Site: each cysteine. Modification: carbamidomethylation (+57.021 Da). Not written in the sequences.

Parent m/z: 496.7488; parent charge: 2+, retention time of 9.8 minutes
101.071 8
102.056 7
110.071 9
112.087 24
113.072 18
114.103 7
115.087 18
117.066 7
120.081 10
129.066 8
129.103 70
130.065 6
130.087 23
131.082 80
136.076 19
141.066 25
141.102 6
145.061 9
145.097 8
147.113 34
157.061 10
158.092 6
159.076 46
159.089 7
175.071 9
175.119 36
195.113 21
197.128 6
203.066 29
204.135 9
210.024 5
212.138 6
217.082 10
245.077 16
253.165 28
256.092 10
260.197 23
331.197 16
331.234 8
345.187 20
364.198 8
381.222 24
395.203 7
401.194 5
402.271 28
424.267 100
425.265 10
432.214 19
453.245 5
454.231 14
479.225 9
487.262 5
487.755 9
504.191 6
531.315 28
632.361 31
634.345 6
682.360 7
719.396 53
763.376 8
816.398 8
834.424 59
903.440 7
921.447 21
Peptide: ASDSTEAALK, 99%
Matched intensity: 49% | Bonds covered: 9 of 9 | Observed mass: 991.483 Da | Order not shown by the fragments: none
Explained peaks: 147.113 is y1 +K | 260.197 is y2 +L | 331.234 is y3 +A | 402.271 is y4 +A | 531.315 is y5 +E | 632.361 is y6 +T | 719.396 is y7 +S | 834.424 is y8 +D | 921.447 is y9 +S | 159.076 is b2 +AS | 129.103 is y1-H2O | 130.087 is y1-NH3 | 903.440 is y9-H2O | 141.066 is b2-H2O | 256.092 is b3-H2O | 131.082 is a2 | 175.071 is int(SD-CO) | 203.066 is int(SD) | 102.056 is immonium E

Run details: Sample source (organism): Homo sapiens. Experimental condition: material: ejaculated spermatozoa. Proteins were proteolysed with trypsin. Peptide fragmentation: HCD.